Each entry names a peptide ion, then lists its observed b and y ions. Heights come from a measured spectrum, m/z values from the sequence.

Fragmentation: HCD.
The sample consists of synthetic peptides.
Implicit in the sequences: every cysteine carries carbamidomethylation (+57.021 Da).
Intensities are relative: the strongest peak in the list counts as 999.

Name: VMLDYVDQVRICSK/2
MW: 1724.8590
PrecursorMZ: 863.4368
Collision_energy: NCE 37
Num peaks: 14
147.113 150 y1
231.116 869 b2
234.145 130 y2
394.175 180 y3
459.227 210 b4
507.260 80 y4
634.327 180 y10²⁺
663.361 240 y5
890.488 819 y7
1005.515 999 y8
1104.583 649 y9
1267.646 659 y10
1382.673 529 y11
1495.757 400 y12

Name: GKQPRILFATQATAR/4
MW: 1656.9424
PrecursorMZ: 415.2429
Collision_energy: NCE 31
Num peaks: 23
174.106 30 y3²⁺
175.119 380 y1
186.124 170 b2
209.624 20 y4²⁺
246.156 220 y2
284.172 30 b5²⁺
314.182 100 b3
340.714 30 b6²⁺
347.204 609 y3
371.557 90 b10³⁺
397.256 200 b7²⁺
411.235 10 b4
418.241 999 y4
470.790 360 b8²⁺
506.309 270 b9²⁺
546.299 280 y5
556.832 80 b10²⁺
567.336 20 b5
647.347 20 y6
680.420 30 b6
793.504 80 b7
940.573 50 b8
1011.610 50 b9

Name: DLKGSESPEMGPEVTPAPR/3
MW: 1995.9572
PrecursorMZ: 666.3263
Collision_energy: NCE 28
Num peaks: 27
175.119 180 y1
220.634 90 y4²⁺
229.118 110 b2
271.158 40 y5²⁺
272.172 100 y2
343.209 30 y3
407.701 40 b8²⁺
433.740 999 y8²⁺
440.262 889 y4
462.251 160 y9²⁺
472.222 90 b9²⁺
501.267 30 b5
527.771 110 y10²⁺
541.309 809 y5
566.253 80 b11²⁺
630.309 100 b6
640.378 500 y6
640.819 130 y12²⁺
717.341 310 b7
769.420 190 y7
866.473 729 y8
884.930 70 y17²⁺
923.495 500 y9
943.437 420 b9
1054.535 140 y10
1074.477 150 b10
1131.499 210 b11

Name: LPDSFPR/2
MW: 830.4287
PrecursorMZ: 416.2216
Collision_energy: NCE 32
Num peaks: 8
175.119 40 y1
211.144 40 b2
272.172 110 y2
359.680 889 y6²⁺
419.240 70 y3
506.272 789 y4
621.299 999 y5
718.352 460 y6

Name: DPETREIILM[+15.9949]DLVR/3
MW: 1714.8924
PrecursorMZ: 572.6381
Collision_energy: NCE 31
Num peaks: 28
175.119 150 y1
213.087 140 b2
274.187 90 y2
300.143 10 b5²⁺
325.171 70 y5²⁺
342.130 60 b3
364.664 230 b6²⁺
381.713 350 y6²⁺
387.271 270 y3
421.206 290 b7²⁺
438.255 50 y7²⁺
443.177 10 b4
477.748 180 b8²⁺
502.298 649 y4
534.290 400 b9²⁺
599.278 20 b5
607.808 10 b10²⁺
637.368 90 y10²⁺
649.334 999 y5
687.892 430 y11²⁺
728.321 440 b6
752.414 619 y12²⁺
762.418 879 y6
800.940 60 y13²⁺
841.405 749 b7
875.502 250 y7
954.489 539 b8
1067.573 90 b9

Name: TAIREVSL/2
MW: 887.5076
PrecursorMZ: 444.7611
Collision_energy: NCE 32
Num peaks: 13
132.102 509 y1
173.092 340 b2
219.134 519 y2
286.164 50 b5²⁺
335.698 10 b6²⁺
379.214 20 b7²⁺
442.277 90 b4
571.320 430 b5
603.346 300 y5
670.388 450 b6
716.430 999 y6
757.420 450 b7
787.467 370 y7

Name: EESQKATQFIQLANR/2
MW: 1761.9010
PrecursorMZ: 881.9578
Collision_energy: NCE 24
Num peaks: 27
175.119 110 y1
259.092 70 b2
289.162 170 y2
346.124 30 b3
360.199 300 y3
473.283 320 y4
474.183 170 b4
601.342 470 y5
602.278 150 b5
645.370 350 y11²⁺
673.315 470 b6
709.399 180 y12²⁺
714.426 270 y6
752.915 999 y13²⁺
774.363 180 b7
817.436 320 y14²⁺
861.494 430 y7
902.421 190 b8
989.553 350 y8
1049.490 100 b9
1090.600 779 y9
1161.637 999 y10
1289.732 250 y11
1403.717 100 b12
1474.754 60 b13
1504.823 30 y13
1588.797 30 b14

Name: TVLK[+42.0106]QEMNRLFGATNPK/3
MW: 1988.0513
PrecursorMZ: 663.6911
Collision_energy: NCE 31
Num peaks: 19
147.113 90 y1
201.123 480 b2
244.166 430 y2
314.207 40 b3
358.208 70 y3
459.256 20 y4
484.313 20 b4
530.293 10 y5
571.803 20 b9²⁺
587.315 130 y6
624.830 110 y11²⁺
689.351 270 y12²⁺
734.383 90 y7
753.380 709 y13²⁺
838.433 679 y14²⁺
872.455 10 b7
894.975 999 y15²⁺
944.509 20 y16²⁺
1377.694 10 y12

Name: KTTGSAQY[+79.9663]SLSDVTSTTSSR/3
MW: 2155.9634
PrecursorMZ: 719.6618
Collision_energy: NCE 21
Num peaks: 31
262.151 50 y2
349.183 90 y3
370.183 30 y7²⁺
419.717 50 y8²⁺
450.231 140 y4
459.192 40 b8²⁺
502.708 100 b9²⁺
520.746 70 y10²⁺
546.288 10 b6
551.278 210 y5
559.250 120 b10²⁺
577.288 30 y11²⁺
602.766 190 b11²⁺
638.310 480 y6
660.279 729 b12²⁺
674.347 30 b7
709.814 719 b13²⁺
739.358 999 y7
742.319 40 y13²⁺
760.337 430 b14²⁺
803.853 40 b15²⁺
838.427 120 y8
854.377 20 b16²⁺
917.376 30 b8
953.453 170 y9
1004.408 90 b9
1040.485 270 y10
1117.493 100 b10
1204.525 40 b11
1319.552 90 b12
1418.620 30 b13

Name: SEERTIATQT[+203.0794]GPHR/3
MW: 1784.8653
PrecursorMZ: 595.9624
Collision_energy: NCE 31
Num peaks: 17
175.119 939 y1
217.082 240 b2
233.630 70 y4²⁺
358.682 70 b6²⁺
394.201 190 b7²⁺
409.231 450 y3
444.725 180 b8²⁺
466.252 999 y4
502.226 230 b4
508.754 50 b9²⁺
603.273 200 b5
716.357 410 b6
770.379 709 y5
785.403 60 y12²⁺
787.394 769 b7
888.442 330 b8
1016.501 230 b9

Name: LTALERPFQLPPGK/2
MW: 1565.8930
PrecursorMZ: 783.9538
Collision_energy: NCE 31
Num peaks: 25
147.113 50 y1
204.134 20 y2
215.139 40 b2
286.176 20 b3
301.187 180 y3
398.240 999 y4
511.324 40 y5
520.306 10 y9²⁺
528.795 100 b9²⁺
585.338 70 b10²⁺
633.864 40 b11²⁺
641.369 30 y11²⁺
676.888 50 y12²⁺
682.390 40 b12²⁺
684.404 60 b6
727.412 30 y13²⁺
883.504 30 y8
928.525 30 b8
1039.605 30 y9
1056.584 180 b9
1168.647 20 y10
1169.668 719 b10
1266.720 20 b11
1352.769 30 y12
1420.795 20 b13